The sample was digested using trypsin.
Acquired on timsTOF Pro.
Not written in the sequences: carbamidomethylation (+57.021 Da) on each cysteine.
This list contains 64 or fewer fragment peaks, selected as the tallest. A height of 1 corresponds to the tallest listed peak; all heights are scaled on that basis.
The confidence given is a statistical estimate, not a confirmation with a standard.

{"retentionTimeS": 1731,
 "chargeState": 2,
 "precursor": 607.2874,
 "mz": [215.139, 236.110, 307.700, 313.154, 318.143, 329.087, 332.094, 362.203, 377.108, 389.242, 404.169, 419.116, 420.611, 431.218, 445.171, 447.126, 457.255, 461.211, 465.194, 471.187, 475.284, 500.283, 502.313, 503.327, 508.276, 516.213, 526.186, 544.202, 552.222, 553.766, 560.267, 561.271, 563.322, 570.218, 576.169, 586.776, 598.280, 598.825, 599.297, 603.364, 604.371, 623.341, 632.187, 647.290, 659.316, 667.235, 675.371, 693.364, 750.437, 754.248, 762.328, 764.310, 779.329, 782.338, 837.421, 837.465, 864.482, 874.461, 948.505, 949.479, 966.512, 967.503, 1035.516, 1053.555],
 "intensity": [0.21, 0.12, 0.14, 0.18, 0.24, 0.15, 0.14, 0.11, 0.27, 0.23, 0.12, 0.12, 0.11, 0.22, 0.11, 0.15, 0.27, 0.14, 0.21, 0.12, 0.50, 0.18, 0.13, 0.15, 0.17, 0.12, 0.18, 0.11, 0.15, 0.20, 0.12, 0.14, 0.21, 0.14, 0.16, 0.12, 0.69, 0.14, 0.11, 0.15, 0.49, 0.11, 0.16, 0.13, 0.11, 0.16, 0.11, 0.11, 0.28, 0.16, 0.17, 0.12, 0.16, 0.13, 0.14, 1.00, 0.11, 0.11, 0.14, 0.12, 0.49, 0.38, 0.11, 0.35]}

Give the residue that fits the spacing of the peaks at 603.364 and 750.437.
Observed difference: 147.073. Matching residue: phenylalanine (F). Residue mass: 147.068.

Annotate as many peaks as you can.
ion	m/z
y3 +LEK	389.242
y5 +TL	603.364
y6 +F	750.437
y7 +S	837.465
y8 +E	966.512
y9 +S	1053.555
b3 +CSE	377.108
y8-H2O	948.505
y8-NH3	949.479
y9-H2O	1035.516
precursor-H2O^2+	598.280
int. ESFT	465.194

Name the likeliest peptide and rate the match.
  CSESFTLLEK, probability 0.99

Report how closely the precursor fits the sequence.
Theoretical m/z 607.2921; mass error -7.7 ppm.

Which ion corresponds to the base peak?
What appears at m/z 837.465 is y7, namely the last 7 residues (SFTLLEK), charge 1+.